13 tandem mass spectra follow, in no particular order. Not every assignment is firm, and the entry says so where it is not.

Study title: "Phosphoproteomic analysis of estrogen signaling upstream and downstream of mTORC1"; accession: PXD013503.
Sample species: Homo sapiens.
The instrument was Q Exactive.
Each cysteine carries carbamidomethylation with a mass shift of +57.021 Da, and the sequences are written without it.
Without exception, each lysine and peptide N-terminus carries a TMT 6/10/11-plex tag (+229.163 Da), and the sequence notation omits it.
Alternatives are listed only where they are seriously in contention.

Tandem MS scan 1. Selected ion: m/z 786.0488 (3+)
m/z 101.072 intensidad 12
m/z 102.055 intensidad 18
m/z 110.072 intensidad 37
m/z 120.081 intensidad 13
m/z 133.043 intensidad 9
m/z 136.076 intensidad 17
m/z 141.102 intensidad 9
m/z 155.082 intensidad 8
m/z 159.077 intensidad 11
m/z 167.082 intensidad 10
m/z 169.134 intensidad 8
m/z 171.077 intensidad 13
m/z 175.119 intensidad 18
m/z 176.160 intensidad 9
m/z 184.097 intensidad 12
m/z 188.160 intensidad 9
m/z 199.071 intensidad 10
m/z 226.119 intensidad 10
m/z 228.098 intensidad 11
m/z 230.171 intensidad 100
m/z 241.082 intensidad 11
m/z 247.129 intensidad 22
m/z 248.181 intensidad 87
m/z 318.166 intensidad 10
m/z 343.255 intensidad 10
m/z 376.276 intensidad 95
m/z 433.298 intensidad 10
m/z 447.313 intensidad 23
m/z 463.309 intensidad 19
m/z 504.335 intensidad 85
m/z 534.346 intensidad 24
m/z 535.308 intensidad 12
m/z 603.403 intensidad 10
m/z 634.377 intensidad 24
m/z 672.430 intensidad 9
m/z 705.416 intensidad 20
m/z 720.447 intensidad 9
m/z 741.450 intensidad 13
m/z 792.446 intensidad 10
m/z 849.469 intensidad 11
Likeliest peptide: FTGVASGSTGSTGSCS(+79.97)VGAK - 55%; or FTGVASGS(+79.97)TGSTGSCSVGAK - 15%; or FTGVASGSTGSTGS(+79.97)CSVGAK - 10%; or FTGVASGSTGS(+79.97)TGSCSVGAK - 5%
Organism: Homo sapiens | Neutral mass: 2355.125 Da
Peak labels (first sequence): 376.276 y1 +K; 447.313 y2 +A; 504.335 y3 +G; 603.403 y4 +V; 535.308 b3 +FTG; 634.377 b4 +V; 705.416 b5 +A; 792.446 b6 +S; 849.469 b7 +G; 672.430 y5-H3PO4; 120.081 imm F; 133.043 imm C(cam); 230.171 whole tag

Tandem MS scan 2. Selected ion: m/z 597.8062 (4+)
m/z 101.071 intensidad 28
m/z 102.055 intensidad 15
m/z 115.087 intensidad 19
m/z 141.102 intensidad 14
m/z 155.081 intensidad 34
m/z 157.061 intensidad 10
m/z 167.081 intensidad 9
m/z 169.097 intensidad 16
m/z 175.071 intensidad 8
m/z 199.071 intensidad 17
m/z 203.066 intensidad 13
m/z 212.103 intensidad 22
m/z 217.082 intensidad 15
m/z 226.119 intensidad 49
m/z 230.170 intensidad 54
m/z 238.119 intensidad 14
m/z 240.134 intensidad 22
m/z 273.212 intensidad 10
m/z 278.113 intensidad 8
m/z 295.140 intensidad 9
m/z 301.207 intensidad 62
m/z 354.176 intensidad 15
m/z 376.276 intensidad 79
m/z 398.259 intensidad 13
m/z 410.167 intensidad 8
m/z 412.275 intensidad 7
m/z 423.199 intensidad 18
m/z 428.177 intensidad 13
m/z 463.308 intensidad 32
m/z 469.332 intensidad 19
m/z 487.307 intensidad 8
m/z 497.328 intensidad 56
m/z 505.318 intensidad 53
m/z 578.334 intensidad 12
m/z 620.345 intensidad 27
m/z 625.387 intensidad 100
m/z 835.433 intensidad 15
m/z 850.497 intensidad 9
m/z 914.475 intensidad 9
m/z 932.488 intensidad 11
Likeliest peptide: APVQPQQS(+79.97)PAAAPGGTDEK selected as M+1 - 99%
Organism: Homo sapiens | Neutral mass: 2387.196 Da (M+1 peak) | Order not shown by the fragments: P5-Q6, Q7-A12, G14-T16
Peak labels: 376.276 y1 +K; 505.318 y2 +E; 620.345 y3 +D; 835.433 y6 +GGT; 932.488 y7 +P; 301.207 b1 +A; 398.259 b2 +P; 497.328 b3 +V; 625.387 b4 +Q; 850.497 b6 +PQ; 487.307 y2-H2O; 914.475 y7-H2O; 273.212 a1; 469.332 a3; 141.102 PA-CO internal; 155.081 PG internal; 169.097 PA internal; 199.071 TD-H2O internal; 212.103 PGG internal; 217.082 TD internal; 226.119 QP internal; 240.134 PAA internal; 354.176 QPQ internal; 428.177 PGGTD internal; 101.071 imm Q; 102.055 imm E; 230.170 whole tag

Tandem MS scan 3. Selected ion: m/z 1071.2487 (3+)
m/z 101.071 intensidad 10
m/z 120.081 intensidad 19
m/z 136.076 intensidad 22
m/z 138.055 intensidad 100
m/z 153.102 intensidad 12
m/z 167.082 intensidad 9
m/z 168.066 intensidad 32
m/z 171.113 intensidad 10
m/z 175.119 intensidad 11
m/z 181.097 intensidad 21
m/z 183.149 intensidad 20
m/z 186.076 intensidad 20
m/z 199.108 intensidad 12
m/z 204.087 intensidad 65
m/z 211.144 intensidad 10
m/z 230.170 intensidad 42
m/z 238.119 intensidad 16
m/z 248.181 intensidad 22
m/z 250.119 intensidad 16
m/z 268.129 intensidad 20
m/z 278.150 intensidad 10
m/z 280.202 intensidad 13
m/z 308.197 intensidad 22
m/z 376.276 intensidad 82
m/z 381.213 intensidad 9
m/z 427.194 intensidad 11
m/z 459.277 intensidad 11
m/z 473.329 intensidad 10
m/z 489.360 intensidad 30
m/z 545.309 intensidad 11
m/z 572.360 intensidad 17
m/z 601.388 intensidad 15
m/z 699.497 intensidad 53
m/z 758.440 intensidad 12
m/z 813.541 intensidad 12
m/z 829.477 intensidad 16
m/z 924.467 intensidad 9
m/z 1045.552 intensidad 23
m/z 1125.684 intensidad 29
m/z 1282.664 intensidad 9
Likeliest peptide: none found
Neutral mass: 3210.724 Da

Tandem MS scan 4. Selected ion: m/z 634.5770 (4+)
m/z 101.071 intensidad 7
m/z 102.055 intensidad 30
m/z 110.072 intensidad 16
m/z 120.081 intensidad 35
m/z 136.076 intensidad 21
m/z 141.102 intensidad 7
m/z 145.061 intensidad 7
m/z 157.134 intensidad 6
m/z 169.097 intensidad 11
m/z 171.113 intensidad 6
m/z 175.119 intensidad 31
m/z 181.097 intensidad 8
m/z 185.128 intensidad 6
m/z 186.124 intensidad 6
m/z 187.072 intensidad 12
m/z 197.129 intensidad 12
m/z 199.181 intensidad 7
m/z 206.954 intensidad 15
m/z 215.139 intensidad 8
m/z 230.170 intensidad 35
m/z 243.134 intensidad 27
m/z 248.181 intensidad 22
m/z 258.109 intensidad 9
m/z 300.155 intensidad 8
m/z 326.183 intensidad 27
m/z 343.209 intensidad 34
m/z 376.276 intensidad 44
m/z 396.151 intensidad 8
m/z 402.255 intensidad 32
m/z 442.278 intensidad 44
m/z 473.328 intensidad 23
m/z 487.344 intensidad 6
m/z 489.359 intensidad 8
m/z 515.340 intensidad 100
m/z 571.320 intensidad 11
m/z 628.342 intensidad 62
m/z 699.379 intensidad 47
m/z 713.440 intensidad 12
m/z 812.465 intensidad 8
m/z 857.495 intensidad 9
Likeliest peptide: TALPTSGSS(+79.97)AGELELLAGEVPAR - 45%; or TALPTSGS(+79.97)SAGELELLAGEVPAR - 40%; or TALPTS(+79.97)GSSAGELELLAGEVPAR - 10%
Organism: Homo sapiens | Neutral mass: 2534.279 Da
Peak labels (first sequence): 175.119 y1 +R; 343.209 y3 +PA; 442.278 y4 +V; 571.320 y5 +E; 628.342 y6 +G; 699.379 y7 +A; 812.465 y8 +L; 402.255 b2 +TA; 515.340 b3 +L; 713.440 b5 +PT; 857.495 b7 +SG; 326.183 y3-NH3; 487.344 a3; 141.102 PA-CO internal; 145.061 SG internal; 157.134 AL-CO internal; 169.097 PA internal; 185.128 AL internal; 187.072 GE internal; 197.129 VP internal; 215.139 EL-CO internal; 243.134 EL internal; 258.109 AGE internal; 300.155 GEL internal; 102.055 imm E; 230.170 whole tag

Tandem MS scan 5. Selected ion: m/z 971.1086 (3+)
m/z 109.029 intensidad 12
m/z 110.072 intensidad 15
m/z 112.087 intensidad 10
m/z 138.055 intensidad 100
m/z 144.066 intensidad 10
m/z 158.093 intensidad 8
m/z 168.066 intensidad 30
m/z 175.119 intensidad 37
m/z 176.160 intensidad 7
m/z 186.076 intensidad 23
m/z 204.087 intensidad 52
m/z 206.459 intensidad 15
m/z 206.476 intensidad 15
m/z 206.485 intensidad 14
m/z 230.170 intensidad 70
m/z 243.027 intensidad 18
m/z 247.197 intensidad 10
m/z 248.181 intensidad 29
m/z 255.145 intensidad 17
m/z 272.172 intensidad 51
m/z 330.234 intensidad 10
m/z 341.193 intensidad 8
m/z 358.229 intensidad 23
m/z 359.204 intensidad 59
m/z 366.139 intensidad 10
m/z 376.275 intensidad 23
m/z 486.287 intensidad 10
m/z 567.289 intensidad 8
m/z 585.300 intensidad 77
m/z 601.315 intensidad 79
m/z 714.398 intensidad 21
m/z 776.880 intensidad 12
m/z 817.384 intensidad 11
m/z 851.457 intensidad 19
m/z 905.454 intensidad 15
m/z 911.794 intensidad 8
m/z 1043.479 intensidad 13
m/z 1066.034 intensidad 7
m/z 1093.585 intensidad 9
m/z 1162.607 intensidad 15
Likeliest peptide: no reliable match
Neutral mass: 2910.304 Da

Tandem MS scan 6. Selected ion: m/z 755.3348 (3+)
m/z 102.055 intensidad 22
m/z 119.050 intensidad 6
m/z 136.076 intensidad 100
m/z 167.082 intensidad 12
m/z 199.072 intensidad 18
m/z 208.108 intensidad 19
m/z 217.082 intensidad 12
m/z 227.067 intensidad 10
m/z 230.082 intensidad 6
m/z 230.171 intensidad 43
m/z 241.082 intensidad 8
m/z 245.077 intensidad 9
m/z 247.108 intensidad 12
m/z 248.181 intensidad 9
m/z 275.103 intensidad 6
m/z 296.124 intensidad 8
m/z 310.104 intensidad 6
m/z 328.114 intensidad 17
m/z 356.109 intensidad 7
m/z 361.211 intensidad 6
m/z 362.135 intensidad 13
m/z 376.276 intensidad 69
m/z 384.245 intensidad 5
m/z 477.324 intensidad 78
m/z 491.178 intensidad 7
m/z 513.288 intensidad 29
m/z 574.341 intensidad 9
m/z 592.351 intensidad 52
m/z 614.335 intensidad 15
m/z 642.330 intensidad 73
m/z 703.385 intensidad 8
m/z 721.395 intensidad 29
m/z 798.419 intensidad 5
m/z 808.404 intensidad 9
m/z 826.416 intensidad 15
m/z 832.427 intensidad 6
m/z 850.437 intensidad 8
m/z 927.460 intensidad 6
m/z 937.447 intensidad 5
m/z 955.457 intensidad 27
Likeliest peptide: PGEEPSEYT(+79.97)DEEDTK - 90%; or PGEEPSEY(+79.97)TDEEDTK - 10%
Error: +0.1 ppm | Organism: Homo sapiens | Neutral mass: 2262.983 Da | Order not shown by the fragments: P1-G2, P5-S6, Y8-D10
Peak labels (first sequence): 376.276 y1 +K; 477.324 y2 +T; 592.351 y3 +D; 721.395 y4 +E; 850.437 y5 +E; 384.245 b2 +PG; 513.288 b3 +E; 642.330 b4 +E; 826.416 b6 +PS; 955.457 b7 +E; 574.341 y3-H2O; 703.385 y4-H2O; 832.427 y5-H2O; 808.404 b6-H2O; 937.447 b7-H2O; 614.335 a4; 798.419 a6; 927.460 a7; 199.072 SE-H2O internal; 217.082 SE internal; 227.067 DE-H2O internal; 245.077 DE internal; 102.055 imm E; 136.076 imm Y; 230.171 whole tag

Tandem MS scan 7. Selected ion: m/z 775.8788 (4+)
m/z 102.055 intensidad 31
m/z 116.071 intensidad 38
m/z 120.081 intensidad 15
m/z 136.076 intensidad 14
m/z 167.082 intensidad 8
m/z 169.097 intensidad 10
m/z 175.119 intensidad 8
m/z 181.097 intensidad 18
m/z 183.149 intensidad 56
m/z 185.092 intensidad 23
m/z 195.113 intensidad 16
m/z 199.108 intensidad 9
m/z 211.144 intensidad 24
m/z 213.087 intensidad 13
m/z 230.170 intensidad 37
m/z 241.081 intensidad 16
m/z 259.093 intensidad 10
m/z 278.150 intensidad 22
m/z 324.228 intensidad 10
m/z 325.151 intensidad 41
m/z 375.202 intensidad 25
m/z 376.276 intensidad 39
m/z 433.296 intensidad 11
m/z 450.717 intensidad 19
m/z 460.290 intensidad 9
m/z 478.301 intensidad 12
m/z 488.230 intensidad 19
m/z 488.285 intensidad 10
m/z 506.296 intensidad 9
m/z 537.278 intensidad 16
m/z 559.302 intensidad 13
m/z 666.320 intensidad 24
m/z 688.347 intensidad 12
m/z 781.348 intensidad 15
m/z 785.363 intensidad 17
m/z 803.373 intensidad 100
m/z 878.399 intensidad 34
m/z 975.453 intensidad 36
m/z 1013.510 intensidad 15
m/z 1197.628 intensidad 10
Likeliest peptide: no reliable match
Neutral mass: 3099.486 Da

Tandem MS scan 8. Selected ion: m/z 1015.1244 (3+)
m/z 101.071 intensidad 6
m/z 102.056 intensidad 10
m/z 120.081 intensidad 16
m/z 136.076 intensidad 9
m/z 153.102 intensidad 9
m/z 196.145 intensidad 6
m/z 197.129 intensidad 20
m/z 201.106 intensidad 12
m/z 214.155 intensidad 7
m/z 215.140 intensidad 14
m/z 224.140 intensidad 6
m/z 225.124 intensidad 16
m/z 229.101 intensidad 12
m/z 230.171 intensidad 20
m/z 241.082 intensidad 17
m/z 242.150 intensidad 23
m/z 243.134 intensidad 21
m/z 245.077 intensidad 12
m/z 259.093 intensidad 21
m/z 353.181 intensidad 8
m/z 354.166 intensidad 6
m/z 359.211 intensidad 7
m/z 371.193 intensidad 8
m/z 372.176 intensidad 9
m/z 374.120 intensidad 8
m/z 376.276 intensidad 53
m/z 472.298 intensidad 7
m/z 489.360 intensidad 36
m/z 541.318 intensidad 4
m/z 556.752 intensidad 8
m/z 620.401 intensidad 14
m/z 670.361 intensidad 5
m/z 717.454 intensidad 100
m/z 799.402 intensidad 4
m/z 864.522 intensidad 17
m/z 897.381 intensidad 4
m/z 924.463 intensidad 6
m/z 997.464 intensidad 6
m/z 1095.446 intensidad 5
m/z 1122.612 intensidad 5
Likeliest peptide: ELS(+79.97)EES(+79.97)EDEELQLEEFPMLK selected as M+1 - 99%
Organism: Homo sapiens | Neutral mass: 3042.351 Da (M+1 peak) | Order not shown by the fragments: S3-E5, S6-L13
Peak labels: 376.276 y1 +K; 489.360 y2 +L; 620.401 y3 +M; 717.454 y4 +P; 864.522 y5 +F; 1122.612 y7 +EE; 359.211 b1 +E; 472.298 b2 +L; 897.381 b5 +S(+79.97)EE; 541.318 b3-H3PO4; 670.361 b4-H3PO4; 799.402 b5-H3PO4; 1095.446 b7-H3PO4; 201.106 PM-CO internal; 214.155 LQ-CO internal; 215.140 EL-CO internal; 225.124 EL-H2O internal; 229.101 PM internal; 241.082 EE-H2O internal; 242.150 LQ internal; 243.134 EL internal; 245.077 ED internal; 259.093 EE internal; 353.181 ELQ-H2O internal; 354.166 EEL-H2O internal; 371.193 ELQ internal; 372.176 EEL internal; 374.120 EDE internal; 101.071 imm Q; 102.056 imm E; 120.081 imm F; 230.171 whole tag

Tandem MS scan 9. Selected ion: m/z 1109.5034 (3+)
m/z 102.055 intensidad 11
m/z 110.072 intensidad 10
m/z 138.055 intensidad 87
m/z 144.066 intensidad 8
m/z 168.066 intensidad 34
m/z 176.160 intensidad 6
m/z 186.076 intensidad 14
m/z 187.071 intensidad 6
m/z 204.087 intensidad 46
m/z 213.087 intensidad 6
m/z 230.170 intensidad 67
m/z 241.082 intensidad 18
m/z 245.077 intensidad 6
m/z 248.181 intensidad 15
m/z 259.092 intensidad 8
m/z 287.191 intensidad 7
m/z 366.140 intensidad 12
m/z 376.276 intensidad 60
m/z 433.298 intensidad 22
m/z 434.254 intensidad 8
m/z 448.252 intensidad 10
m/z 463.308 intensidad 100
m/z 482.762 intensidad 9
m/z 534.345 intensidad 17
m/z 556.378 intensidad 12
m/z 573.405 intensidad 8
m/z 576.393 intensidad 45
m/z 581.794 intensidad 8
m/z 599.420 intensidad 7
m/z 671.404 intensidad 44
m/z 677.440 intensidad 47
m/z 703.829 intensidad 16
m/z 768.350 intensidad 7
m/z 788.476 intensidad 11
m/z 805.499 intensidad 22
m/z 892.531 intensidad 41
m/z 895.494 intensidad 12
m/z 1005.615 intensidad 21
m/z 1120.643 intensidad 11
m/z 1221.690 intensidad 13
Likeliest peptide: no confident match
Neutral mass: 3325.488 Da

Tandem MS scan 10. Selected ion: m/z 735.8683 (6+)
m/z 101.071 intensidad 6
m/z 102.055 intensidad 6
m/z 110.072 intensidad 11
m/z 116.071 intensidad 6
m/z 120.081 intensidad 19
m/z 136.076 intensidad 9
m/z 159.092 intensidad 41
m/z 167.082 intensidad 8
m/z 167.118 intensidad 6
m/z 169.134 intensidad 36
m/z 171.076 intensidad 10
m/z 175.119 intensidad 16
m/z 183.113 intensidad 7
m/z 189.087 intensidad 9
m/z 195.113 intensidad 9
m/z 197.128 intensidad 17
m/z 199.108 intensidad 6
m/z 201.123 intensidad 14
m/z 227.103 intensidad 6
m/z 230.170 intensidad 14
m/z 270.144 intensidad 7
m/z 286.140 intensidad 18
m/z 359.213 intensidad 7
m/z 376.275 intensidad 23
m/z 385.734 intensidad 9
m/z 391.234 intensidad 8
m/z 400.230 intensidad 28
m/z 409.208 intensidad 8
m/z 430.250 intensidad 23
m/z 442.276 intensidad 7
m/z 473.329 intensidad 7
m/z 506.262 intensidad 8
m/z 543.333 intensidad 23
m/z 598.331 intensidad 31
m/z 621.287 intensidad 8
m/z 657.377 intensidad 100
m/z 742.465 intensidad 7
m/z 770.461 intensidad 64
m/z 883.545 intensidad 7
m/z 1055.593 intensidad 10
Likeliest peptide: no peptide assigned
Neutral mass: 4409.166 Da

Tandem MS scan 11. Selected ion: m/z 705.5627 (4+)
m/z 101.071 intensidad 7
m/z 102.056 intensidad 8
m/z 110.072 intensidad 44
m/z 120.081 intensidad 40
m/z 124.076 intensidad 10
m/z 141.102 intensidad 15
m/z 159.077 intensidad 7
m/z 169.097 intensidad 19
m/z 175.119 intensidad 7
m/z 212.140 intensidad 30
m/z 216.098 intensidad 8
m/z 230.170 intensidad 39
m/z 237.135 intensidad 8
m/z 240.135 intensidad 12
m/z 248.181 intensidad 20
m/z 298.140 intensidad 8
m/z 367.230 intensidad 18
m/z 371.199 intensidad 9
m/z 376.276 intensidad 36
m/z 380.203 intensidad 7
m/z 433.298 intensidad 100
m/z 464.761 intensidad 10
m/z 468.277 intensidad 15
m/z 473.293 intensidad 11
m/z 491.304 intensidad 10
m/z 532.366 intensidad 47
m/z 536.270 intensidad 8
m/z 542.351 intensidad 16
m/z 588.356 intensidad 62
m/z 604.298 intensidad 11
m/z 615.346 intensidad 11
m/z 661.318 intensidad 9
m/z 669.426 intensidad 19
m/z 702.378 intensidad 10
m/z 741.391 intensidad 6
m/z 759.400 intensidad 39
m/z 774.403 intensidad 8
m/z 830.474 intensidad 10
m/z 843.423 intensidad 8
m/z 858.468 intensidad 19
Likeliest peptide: unknown
Neutral mass: 2818.222 Da

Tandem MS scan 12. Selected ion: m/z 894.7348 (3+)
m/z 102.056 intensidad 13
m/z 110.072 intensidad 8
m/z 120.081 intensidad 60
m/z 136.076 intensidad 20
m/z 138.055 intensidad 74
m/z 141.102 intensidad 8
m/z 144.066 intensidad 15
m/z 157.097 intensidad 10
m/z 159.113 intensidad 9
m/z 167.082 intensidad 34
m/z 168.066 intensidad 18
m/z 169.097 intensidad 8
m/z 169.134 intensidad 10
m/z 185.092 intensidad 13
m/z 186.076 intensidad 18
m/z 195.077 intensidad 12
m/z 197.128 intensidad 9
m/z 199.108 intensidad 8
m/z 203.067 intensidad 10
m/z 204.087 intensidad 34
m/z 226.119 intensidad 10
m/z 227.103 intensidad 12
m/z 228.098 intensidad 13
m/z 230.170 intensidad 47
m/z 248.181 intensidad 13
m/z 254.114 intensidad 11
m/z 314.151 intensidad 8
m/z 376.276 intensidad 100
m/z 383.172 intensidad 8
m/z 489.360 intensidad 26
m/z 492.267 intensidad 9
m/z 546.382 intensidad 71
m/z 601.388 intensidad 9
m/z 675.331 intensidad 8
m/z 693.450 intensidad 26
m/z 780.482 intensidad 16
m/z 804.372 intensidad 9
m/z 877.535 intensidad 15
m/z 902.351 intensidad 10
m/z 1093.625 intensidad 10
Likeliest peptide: no peptide assigned
Neutral mass: 2681.183 Da

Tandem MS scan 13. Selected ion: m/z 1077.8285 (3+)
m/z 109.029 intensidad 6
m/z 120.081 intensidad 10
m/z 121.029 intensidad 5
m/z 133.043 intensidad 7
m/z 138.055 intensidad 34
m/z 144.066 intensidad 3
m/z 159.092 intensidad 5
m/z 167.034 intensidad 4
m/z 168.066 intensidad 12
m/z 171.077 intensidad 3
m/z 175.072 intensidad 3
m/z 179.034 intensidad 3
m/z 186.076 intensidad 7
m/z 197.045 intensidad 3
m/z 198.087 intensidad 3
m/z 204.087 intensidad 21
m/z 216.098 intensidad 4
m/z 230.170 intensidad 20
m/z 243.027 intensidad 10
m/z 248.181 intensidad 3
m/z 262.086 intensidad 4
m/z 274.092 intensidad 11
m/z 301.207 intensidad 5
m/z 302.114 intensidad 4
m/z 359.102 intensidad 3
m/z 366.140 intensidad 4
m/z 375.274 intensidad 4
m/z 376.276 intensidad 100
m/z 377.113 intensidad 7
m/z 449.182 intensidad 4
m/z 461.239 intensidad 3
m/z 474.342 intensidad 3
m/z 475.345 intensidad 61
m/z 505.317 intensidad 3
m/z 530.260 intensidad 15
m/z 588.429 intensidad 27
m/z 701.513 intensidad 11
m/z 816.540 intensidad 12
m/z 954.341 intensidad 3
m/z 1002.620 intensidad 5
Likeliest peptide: no confident match
Neutral mass: 3230.464 Da